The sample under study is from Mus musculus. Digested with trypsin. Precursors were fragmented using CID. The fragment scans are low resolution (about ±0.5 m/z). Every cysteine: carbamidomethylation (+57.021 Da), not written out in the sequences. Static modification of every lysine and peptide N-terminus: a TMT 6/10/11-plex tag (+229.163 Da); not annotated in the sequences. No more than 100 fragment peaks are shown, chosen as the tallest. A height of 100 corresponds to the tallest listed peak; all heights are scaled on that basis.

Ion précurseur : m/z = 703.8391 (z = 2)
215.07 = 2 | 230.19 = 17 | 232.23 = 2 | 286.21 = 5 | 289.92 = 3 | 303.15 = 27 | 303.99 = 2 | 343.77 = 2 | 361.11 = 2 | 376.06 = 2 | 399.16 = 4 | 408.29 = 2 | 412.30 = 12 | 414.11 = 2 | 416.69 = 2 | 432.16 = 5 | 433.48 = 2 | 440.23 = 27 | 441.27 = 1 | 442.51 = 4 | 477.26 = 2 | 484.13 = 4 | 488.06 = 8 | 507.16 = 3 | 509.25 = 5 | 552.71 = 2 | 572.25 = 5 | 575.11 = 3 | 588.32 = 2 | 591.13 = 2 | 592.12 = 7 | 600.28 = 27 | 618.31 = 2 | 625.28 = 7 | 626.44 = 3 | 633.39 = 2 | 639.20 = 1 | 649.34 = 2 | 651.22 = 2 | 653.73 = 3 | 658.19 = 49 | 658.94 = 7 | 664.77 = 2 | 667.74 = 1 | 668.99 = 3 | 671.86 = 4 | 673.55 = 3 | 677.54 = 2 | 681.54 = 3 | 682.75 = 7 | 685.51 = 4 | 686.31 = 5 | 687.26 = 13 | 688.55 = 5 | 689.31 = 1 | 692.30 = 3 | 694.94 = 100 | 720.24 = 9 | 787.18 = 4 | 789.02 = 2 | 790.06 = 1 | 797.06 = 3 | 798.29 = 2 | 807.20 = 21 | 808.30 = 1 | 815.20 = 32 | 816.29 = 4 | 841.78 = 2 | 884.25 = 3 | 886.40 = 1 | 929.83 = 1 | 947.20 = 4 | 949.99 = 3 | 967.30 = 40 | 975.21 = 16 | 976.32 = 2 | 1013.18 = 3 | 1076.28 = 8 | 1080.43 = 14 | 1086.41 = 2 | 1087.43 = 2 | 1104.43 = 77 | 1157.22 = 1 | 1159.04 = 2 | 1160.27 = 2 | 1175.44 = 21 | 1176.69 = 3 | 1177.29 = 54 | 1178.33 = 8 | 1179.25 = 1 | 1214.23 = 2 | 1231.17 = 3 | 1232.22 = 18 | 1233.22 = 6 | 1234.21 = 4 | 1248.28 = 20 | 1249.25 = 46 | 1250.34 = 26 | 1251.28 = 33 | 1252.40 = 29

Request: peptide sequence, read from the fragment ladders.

A precursor at m/z 703.8391 with charge 2+ means a neutral mass of 1405.664 Da.

y ions read from the C-terminal end; the starting point is water plus a proton (19.018):
y ion 303.15: +284.13 = possibly F + H, or H + M(+15.99), or Q + R
y ion 432.16: +129.01 = E
y ion 592.12: +159.96 = C(+57.02)
y ion 720.24: +128.12 = Q
y ion 807.20: +86.96 = S
y ion 967.30: +160.10 = C(+57.02)
y ion 1080.43: +113.13 = L/I
Whole peptide (MH+) minus the last y ion: 326.24 = P with the terminal +229.16

From the N-terminus, the b series, with one proton (1.007) as its origin:
b2 440.23: +439.22 = possibly L/I + P, after taking off the terminal +229.16
b3 600.28: +160.05 = C(+57.02)
b4 687.26: +86.98 = S
b5 815.20: +127.94 = Q
b7 1104.43: +289.23 = possibly C(+57.02) + E
b8 1175.44: +71.01 = A
Final b -> MH+ less water: 213.22 = possibly G + R, or N + V

From these steps alone: PLCSQCEA<213.22>. L is written for L/I.

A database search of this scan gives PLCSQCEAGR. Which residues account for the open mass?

213.22: GR, 213.123 by calculation
The peptide's calculated mass is 1405.665 Da.

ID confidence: 99%
Assigned peaks: 215.07 (y2-NH3) | 303.15 (y3) | 412.30 (a2) | 414.11 (y4-H2O) | 432.16 (y4) | 440.23 (b2) | 441.27 (b2 isotope) | 484.13 (y8++) | 572.25 (a3) | 575.11 (y5-NH3) | 592.12 (y5) | 600.28 (b3) | 687.26 (b4) | 694.94 (precursor-H2O++) | 720.24 (y6) | 807.20 (y7) | 808.30 (y7 isotope) | 815.20 (b5) | 816.29 (b5 isotope) | 967.30 (y8) | 1080.43 (y9) | 1086.41 (b7-H2O) | 1087.43 (b7-NH3) | 1104.43 (b7) | 1175.44 (b8)